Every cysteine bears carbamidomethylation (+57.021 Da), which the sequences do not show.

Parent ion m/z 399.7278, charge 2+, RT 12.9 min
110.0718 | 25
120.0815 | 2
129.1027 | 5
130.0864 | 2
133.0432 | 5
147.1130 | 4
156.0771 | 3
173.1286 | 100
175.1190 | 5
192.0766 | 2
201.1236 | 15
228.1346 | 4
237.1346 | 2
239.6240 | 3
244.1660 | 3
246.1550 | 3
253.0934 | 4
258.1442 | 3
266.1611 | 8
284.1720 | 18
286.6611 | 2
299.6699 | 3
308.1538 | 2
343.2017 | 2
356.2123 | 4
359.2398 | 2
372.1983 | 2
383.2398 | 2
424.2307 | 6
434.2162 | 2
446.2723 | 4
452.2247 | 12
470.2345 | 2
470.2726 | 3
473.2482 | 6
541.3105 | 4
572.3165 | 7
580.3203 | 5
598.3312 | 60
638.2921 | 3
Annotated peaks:
y1	147.11
y2	284.17
y3	383.24
y4	470.27
y5	541.31
y6	598.33
y6²⁺	299.67
y7²⁺	356.21
b2	201.12
b3	258.14
y1-H2O	129.10
y1-NH3	130.09
y2-H2O	266.16
y6-H2O	580.32
a2	173.13
internal VH	237.13
imm H	110.07
Top hit: SLGASVHK
How sure: firm
Error: +1.9 ppm
Matched intensity: 75%
Bond coverage: 7 of 7
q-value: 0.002
Protein's organism: Homo sapiens
Neutral mass: 797.441 Da
Order not shown by the fragments: none

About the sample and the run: The sample derives from Homo sapiens. Digestion of the proteins employed trypsin. Spectra from Q Exactive, fragmentation method HCD.